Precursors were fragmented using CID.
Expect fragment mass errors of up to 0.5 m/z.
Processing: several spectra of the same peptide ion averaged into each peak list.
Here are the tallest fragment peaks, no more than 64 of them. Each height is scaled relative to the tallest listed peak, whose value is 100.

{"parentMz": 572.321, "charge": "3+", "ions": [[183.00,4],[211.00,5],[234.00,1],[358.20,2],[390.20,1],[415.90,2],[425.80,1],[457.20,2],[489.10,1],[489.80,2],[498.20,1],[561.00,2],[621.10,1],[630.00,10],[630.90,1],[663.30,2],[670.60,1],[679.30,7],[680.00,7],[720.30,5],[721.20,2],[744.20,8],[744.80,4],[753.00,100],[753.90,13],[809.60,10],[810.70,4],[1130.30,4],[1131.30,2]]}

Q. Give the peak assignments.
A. {"183.00": "a2", "211.00": "b2", "457.20": "b4", "630.00": "y13++", "679.30": "y14++", "720.30": "y8", "721.20": "y8 13C", "753.00": "y15++", "809.60": "y16++", "1130.30": "y12", "1131.30": "y12 13C"}

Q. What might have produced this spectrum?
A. {"PLFVKPANQGSSVGVSK": "99%"}

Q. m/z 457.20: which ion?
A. For m/z 457.20, the assignment is b4: the first 4 residues (PLFV), charge 1+.

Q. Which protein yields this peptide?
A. D-alanine--D-alanine ligase A (ddlA, P0A6J8), residues 181 to 197.

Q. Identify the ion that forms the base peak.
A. m/z 753.00 is identified as y15++, representing the last 15 residues (FVKPANQGSSVGVSK), charge 2+.